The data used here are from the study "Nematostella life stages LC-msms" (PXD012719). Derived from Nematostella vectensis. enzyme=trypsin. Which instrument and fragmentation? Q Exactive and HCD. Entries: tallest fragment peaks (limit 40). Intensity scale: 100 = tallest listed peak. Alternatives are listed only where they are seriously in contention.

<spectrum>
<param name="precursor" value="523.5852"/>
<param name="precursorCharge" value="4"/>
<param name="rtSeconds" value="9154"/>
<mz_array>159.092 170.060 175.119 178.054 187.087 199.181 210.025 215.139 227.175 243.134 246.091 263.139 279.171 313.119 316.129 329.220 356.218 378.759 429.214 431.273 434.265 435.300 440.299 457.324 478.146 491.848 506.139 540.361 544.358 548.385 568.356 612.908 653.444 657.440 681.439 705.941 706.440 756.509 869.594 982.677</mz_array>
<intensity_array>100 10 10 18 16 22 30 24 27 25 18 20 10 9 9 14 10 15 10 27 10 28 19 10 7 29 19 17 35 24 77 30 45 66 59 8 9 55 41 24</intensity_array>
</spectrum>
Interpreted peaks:
* 175.119 = y1
* 431.273 = y3
* 544.358 = y4
* 657.440 = y5
* 329.220 = y5++
* 756.509 = y6
* 378.759 = y6++
* 869.594 = y7
* 435.300 = y7++
* 982.677 = y8
* 491.848 = y8++
* 548.385 = y9++
* 612.908 = y10++
* 705.941 = y11++
* 440.299 = b4
* 568.356 = b5
* 681.439 = b6
* 434.265 = b7++
* 540.361 = a5
* 653.444 = a6
* 199.181 = int. II-CO
* 215.139 = int. EL-CO
* 227.175 = int. II
* 243.134 = int. EL
* 316.129 = int. WE
* 356.218 = int. ELL
* 429.214 = int. LWE
* 159.092 = imm W
* 706.440 = y11++ isotope
Interpretation: GRIIQLWELLLVLIKQR
Probability correct: 0.99
Elemental formula: C99H171N27O22 | Mass error: +1.2 ppm | Matched intensity: 84% | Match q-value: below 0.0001 | Protein: Spectrin beta chain (NEMVEDRAFT_v1g165235, A7S1C0) | Location: 473-489 | Protein's organism: Nematostella vectensis | Observed mass: 2090.312 Da | Residues whose order the peaks leave open: G1-I4, K15-Q16